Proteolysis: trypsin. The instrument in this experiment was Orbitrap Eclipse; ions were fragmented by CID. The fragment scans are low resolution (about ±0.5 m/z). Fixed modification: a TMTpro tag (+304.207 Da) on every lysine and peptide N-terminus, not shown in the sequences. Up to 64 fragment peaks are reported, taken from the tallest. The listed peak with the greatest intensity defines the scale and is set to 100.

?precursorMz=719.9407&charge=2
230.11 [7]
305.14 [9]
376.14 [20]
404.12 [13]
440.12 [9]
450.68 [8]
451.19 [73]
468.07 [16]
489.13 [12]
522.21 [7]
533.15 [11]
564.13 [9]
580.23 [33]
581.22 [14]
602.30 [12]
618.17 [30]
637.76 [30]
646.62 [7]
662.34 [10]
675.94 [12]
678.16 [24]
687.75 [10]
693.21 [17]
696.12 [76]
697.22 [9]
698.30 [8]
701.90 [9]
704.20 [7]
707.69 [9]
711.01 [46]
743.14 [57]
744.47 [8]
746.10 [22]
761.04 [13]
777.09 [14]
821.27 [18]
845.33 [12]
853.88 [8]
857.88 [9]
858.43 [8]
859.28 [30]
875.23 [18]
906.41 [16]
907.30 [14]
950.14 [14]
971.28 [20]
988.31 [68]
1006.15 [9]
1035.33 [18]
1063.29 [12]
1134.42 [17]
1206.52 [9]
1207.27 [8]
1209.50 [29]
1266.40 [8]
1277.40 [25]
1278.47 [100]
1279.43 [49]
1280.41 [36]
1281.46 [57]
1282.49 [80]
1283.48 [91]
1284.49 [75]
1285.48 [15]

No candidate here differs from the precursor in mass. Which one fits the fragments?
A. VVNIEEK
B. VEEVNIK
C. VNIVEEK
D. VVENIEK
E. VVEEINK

B

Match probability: 98%
Explained peaks: 451.19 y1; 564.13 y2; 678.16 y3; 777.09 y4; 906.41 y5; 1035.33 y6; 404.12 b1; 533.15 b2; 662.34 b3; 761.04 b4; 875.23 b5; 988.31 b6; 743.14 b4-18; 858.43 b5-17; 971.28 b6-17; 376.14 a1; 711.01 precursor-18^2+